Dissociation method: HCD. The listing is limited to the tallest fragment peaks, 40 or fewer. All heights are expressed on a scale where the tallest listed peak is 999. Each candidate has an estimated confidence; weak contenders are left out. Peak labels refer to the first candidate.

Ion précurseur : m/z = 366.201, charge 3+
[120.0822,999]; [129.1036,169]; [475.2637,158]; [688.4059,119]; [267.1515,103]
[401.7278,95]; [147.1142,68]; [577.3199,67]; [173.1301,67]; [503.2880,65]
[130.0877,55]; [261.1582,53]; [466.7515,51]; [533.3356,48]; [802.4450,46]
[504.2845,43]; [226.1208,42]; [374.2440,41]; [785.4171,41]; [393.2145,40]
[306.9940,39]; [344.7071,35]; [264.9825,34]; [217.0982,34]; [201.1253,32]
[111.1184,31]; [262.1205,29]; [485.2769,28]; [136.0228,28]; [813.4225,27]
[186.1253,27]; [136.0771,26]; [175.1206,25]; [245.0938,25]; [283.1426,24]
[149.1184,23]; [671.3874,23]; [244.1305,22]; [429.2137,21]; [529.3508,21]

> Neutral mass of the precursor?
Subtract 1.00728 from the m/z and multiply the result by 3: 1095.581 Da.

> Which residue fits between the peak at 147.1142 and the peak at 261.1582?
The step is 114.0440; asparagine (N) has residue mass 114.0429 and matches it.

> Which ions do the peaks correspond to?
Imm-F	120.0822
y1-H2O	129.1036
y1-NH3	130.0877
y1	147.1142
internal GK	186.1253
y2-NH3	244.1305
y2	261.1582
internal FN	262.1205
a2	267.1515
y6²⁺	344.7071
y3	374.2440
y7-NH3²⁺	393.2145
y7²⁺	401.7278
internal NGKE	429.2137
y8-NH3²⁺	466.7515
y8²⁺	475.2637
y4-H2O	485.2769
y4	503.2880
y6	688.4059
y7-NH3	785.4171
y7	802.4450

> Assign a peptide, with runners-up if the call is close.
FFNGKELNK
Confidence in the match: high
Other contenders: none

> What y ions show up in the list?
y1, y2, y3, y4, y6, y7 and y8.

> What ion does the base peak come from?
mz=120.0822; ion=Imm-F; description=the immonium ion of phenylalanine